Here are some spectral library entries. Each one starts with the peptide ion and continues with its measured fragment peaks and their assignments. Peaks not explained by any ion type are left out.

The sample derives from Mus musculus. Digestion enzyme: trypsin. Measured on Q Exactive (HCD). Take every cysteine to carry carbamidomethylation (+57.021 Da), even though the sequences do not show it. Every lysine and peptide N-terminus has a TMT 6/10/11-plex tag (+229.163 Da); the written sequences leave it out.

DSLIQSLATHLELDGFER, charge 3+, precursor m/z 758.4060
101.072	9	imm. Q
110.072	100	imm. H
120.081	21	imm. F
158.093	7	y1-NH3
173.129	7	int(SL-CO)
175.119	39	y1
201.124	6	int(SL)
211.119	6	int(TH-CO)
223.156	13	int(HL-CO)
230.171	18	tag ion
239.114	14	int(TH)
251.151	15	int(HL)
287.135	5	y2-NH3
345.198	17	b1
352.199	4	int(THL)
404.235	6	a2
432.230	28	b2
491.224	5	y4-NH3
508.252	97	y4
517.319	15	a3
527.304	6	b3-H2O
545.314	80	b3
558.279	5	y9²⁺
623.278	7	y5
630.403	7	a4
658.398	62	b4
736.363	14	y6
786.457	26	b5
847.396	6	y7-H2O
855.478	26	b6-H2O
865.406	30	y7
873.489	30	b6
968.562	8	b7-H2O
978.490	29	y8
986.574	10	b7
1057.611	11	b8
1115.544	7	y9
1140.649	8	b9-H2O
1158.659	6	b9
1216.599	5	y10
1217.598	5	y10 isotope
1287.636	5	y11
Reliability: 99%

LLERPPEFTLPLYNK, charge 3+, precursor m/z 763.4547
102.056	2	imm. E
112.088	2	imm. R-NH3
120.081	20	imm. F
136.076	14	imm. Y
183.149	22	int(LP-CO)
195.113	3	int(PP)
211.144	16	int(LP)
230.171	100	tag ion
315.260	13	a1
324.155	6	int(PPE)
343.255	17	b1
376.276	33	y1
411.258	12	b5-NH3²⁺
432.263	3	y5²⁺
456.338	12	b2
473.297	2	y2-NH3
490.320	21	y2
532.819	7	b7²⁺
585.382	7	b3
647.871	6	b9-H2O²⁺
653.382	31	y3
656.877	16	b9²⁺
713.419	7	b10²⁺
724.457	20	b4-NH3
766.466	8	y4
818.488	3	b12²⁺
863.520	36	y5
1047.607	3	b7-NH3
Reliability: 99%